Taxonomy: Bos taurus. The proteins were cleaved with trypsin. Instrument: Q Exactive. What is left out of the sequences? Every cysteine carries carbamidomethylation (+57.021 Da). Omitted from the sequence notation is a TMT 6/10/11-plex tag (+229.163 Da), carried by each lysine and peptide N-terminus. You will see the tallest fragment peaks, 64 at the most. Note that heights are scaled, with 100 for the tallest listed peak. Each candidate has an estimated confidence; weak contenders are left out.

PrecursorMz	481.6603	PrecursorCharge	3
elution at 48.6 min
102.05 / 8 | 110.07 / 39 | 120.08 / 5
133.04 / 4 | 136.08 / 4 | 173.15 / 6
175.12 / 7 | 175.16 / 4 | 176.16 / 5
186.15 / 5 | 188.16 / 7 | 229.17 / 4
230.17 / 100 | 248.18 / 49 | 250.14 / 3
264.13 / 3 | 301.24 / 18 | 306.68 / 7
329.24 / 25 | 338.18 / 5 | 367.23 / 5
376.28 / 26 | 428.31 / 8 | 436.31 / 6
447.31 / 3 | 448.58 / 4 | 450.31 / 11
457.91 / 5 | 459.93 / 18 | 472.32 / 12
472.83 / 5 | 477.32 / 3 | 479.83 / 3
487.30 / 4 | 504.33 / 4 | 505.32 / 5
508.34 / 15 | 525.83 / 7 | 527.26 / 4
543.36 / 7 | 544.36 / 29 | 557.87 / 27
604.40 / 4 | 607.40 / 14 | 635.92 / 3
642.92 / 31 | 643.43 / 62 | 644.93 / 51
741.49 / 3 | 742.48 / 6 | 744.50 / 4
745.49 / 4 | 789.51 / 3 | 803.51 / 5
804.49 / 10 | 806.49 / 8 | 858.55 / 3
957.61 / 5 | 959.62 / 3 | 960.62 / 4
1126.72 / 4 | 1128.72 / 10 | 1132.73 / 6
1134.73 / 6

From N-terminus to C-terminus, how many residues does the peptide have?
8 residues long.

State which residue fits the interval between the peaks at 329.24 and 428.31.
A difference of 99.07 is observed; it matches valine (V), residue mass 99.07.

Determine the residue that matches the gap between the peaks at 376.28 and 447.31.
The gap comes to 71.03. The residue that fits is alanine (A), residue mass 71.04.

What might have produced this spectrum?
{"VVGGKPAK": "very high"}

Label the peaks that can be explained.
230.17 intact tag, 301.24 a1, 329.24 b1, 376.28 y1, 428.31 b2, 447.31 y2, 450.31 b5^2, 479.83 y5^2, 508.34 y6^2, 544.36 y3, 557.87 y7^2

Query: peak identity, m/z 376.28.
The peak at m/z 376.28 belongs to y1, i.e. the last residue (K), charge 1+.

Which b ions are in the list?
b1, b2 and b5.